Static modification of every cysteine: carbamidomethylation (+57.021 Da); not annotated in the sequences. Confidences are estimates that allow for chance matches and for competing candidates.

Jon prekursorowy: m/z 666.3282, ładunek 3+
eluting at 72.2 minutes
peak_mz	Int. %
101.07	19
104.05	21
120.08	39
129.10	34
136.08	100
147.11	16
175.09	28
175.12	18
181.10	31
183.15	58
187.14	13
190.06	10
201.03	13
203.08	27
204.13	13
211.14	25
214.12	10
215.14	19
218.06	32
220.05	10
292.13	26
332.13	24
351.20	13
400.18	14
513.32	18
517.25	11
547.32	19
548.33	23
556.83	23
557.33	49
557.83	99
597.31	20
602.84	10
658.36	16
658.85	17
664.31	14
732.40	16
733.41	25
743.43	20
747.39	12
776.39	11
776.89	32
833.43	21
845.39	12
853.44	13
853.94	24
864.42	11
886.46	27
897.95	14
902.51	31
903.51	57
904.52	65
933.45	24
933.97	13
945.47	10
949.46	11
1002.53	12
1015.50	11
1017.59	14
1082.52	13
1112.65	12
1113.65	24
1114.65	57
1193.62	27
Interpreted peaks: 175.12 [y1] | 517.25 [y4] | 845.39 [y8] | 776.39 [y15^2] | 203.08 [b2] | 332.13 [b3] | 175.09 [a2] | 101.07 [Imm-Q] | 104.05 [Imm-M] | 776.89 [y15^2 13C]
Peptide: MAELGTQLAHVDGGVPNMR picked at isotope +1
How sure: 45%
Not ruled out: MAELGTQ[+0.9840]LAHVDGGVPNMR (prob. 15%); another sequence or form (prob. 40%)
Either deamidation, or the instrument picked a heavier isotope.

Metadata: Enzyme: trypsin. Recorded with HCD fragmentation (instrument: Orbitrap Exploris 480).